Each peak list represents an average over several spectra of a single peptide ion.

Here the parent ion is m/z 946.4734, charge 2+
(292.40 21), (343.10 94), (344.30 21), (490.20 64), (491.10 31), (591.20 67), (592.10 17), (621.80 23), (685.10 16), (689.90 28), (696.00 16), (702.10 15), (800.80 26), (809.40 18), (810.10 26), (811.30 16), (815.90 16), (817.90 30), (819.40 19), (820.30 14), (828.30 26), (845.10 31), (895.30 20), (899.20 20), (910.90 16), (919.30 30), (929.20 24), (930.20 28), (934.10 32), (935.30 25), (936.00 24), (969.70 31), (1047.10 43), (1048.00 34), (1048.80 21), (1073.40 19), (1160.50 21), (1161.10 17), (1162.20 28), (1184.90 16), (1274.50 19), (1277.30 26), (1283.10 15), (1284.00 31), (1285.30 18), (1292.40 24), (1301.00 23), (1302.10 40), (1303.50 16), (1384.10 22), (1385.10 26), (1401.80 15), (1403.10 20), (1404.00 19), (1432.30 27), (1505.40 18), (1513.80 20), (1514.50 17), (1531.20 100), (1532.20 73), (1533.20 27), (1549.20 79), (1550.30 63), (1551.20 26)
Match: GSISDGTNILDEVTFPAR, 99%
Molecular formula: C81H130N22O30 | Calculated monoisotopic mass: 1890.9323 Da | Bond coverage: 10 of 17
Fragment annotation:
343.10: y3
490.20: y4
591.20: y5
592.10: y5 iso1
817.90: y15²⁺
819.40: y7
828.30: b9-NH3
845.10: b9
934.10: y8
1047.10: y9
1048.00: y9 iso1
1073.40: b11
1160.50: y10
1274.50: y11
1432.30: y13

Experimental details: In terms of species, the sample is from Rattus norvegicus. The peptide ions were fragmented by CID. Expect fragment mass errors of up to 0.5 m/z.